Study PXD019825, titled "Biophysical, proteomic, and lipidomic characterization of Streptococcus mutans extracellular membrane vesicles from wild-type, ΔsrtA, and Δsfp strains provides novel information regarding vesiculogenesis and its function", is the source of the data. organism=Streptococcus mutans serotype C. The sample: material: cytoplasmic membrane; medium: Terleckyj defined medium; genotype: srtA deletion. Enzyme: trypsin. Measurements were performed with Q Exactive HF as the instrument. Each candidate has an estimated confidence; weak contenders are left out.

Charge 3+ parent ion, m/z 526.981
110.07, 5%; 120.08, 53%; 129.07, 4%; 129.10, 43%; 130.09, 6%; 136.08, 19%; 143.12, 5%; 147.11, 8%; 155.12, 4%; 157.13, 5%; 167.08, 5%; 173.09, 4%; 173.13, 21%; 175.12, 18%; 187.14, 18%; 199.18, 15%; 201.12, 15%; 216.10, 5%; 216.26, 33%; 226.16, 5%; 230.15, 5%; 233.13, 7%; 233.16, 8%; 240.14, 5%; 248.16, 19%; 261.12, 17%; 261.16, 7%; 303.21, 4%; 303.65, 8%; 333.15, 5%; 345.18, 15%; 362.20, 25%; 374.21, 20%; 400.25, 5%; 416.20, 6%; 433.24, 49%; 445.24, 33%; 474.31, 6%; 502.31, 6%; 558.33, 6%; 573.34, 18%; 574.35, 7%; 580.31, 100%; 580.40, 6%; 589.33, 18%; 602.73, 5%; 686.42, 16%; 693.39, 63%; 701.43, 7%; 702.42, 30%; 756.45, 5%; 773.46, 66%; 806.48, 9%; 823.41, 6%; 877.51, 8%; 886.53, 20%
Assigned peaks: y5+ 580.31, b7+ 773.46, y6+ 693.39, immonium F 120.08, y4+ 433.24, y1-H2O+ 129.10, PYLA internal 445.24, b6+ 702.42, y3+ 362.20, a2+ 173.13, PYL internal 374.21, b8+ 886.53, y2+ 248.16, immonium Y 136.08, b5+ 589.33, PY internal 261.12, b2+ 201.12, y3-NH3+ 345.18, y7+ 806.48, y8+ 877.51, y1+ 147.11, IF-CO internal 233.16, PY-CO internal 233.13, IF internal 261.16, PYLAI internal 558.33, y1-NH3+ 130.09, y2-H2O+ 230.15, NT internal 216.10, FAN internal 333.15, KP internal 226.16, y3-NH3++ 173.09
Best hit: SLKPYLAIIFANTK (0.99)
PTMs: none | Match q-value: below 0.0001 | Organism: Streptococcus mutans | Neutral mass: 1577.921 Da